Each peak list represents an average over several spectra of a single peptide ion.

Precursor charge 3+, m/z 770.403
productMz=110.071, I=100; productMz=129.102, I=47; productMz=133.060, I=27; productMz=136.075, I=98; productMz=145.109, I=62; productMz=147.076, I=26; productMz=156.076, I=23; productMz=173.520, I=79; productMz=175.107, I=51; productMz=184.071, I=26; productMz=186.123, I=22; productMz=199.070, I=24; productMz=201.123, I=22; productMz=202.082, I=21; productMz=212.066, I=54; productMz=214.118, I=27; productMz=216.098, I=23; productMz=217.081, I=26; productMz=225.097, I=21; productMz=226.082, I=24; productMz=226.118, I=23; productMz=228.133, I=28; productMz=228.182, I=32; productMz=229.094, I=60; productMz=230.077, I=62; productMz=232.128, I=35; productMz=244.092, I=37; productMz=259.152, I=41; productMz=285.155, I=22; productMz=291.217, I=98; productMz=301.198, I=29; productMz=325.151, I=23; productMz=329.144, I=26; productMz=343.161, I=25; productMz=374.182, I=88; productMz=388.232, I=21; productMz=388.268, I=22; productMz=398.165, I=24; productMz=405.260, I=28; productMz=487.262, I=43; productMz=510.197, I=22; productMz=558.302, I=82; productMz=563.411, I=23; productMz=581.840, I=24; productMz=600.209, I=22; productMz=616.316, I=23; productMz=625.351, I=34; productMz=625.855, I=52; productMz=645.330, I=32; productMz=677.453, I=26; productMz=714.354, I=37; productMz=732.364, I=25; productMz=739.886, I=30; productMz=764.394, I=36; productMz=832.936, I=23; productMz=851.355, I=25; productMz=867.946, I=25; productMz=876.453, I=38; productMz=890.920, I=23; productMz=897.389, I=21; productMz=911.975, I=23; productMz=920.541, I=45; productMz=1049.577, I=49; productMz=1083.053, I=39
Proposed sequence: (itraq4)-NDLASSVNDSIENENK(itraq4)K(itraq4), 0.99
Formula: C87[13C]9H161N26[15N]3O36 | Matched intensity: 41%
Annotation:
productMz=110.071, I=100, annotation=unknown; productMz=129.102, I=47, annotation=unknown; productMz=133.060, I=27, annotation=unknown; productMz=136.075, I=98, annotation=unknown; productMz=145.109, I=62, annotation=tag ion; productMz=147.076, I=26, annotation=unknown; productMz=156.076, I=23, annotation=unknown; productMz=173.520, I=79, annotation=unknown; productMz=175.107, I=51, annotation=unknown; productMz=184.071, I=26, annotation=unknown; productMz=186.123, I=22, annotation=unknown; productMz=199.070, I=24, annotation=unknown; productMz=201.123, I=22, annotation=unknown; productMz=202.082, I=21, annotation=unknown; productMz=212.066, I=54, annotation=unknown; productMz=214.118, I=27, annotation=unknown; productMz=216.098, I=23, annotation=unknown; productMz=217.081, I=26, annotation=unknown; productMz=225.097, I=21, annotation=unknown; productMz=226.082, I=24, annotation=unknown; productMz=226.118, I=23, annotation=unknown; productMz=228.133, I=28, annotation=unknown; productMz=228.182, I=32, annotation=unknown; productMz=229.094, I=60, annotation=unknown; productMz=230.077, I=62, annotation=unknown; productMz=232.128, I=35, annotation=unknown; productMz=244.092, I=37, annotation=unknown; productMz=259.152, I=41, annotation=b1+; productMz=285.155, I=22, annotation=unknown; productMz=291.217, I=98, annotation=y1+; productMz=301.198, I=29, annotation=unknown; productMz=325.151, I=23, annotation=unknown; productMz=329.144, I=26, annotation=int(VND); productMz=343.161, I=25, annotation=unknown; productMz=374.182, I=88, annotation=b2+; productMz=388.232, I=21, annotation=unknown; productMz=388.268, I=22, annotation=unknown; productMz=398.165, I=24, annotation=unknown; productMz=405.260, I=28, annotation=unknown; productMz=487.262, I=43, annotation=b3+; productMz=510.197, I=22, annotation=unknown; productMz=558.302, I=82, annotation=b4+; productMz=563.411, I=23, annotation=y2+; productMz=581.840, I=24, annotation=y7++; productMz=600.209, I=22, annotation=unknown; productMz=616.316, I=23, annotation=unknown; productMz=625.351, I=34, annotation=y8++; productMz=625.855, I=52, annotation=y8++ M+1; productMz=645.330, I=32, annotation=b5+; productMz=677.453, I=26, annotation=y3+; productMz=714.354, I=37, annotation=b6-H2O+; productMz=732.364, I=25, annotation=b6+; productMz=739.886, I=30, annotation=y10++; productMz=764.394, I=36, annotation=precursor-H2O+++; productMz=832.936, I=23, annotation=y12++; productMz=851.355, I=25, annotation=unknown; productMz=867.946, I=25, annotation=y13-NH3++; productMz=876.453, I=38, annotation=y13++; productMz=890.920, I=23, annotation=unknown; productMz=897.389, I=21, annotation=unknown; productMz=911.975, I=23, annotation=y14++; productMz=920.541, I=45, annotation=y5+; productMz=1049.577, I=49, annotation=y6+; productMz=1083.053, I=39, annotation=unknown

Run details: Organism(s): Plasmodium falciparum. Peptides were fragmented with HCD.